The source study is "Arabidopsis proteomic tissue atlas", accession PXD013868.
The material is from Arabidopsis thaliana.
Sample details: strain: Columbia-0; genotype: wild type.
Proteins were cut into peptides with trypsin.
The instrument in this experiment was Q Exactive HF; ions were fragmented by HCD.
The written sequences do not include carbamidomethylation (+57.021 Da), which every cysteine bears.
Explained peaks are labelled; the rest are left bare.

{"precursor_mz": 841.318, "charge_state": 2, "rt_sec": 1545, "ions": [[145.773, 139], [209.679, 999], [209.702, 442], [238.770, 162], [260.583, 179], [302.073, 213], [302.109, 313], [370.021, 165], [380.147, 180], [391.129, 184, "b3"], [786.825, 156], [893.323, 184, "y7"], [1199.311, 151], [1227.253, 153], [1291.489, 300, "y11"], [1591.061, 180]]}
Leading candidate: M[Oxidation]DQPEATPGCEDCR, probability 0.60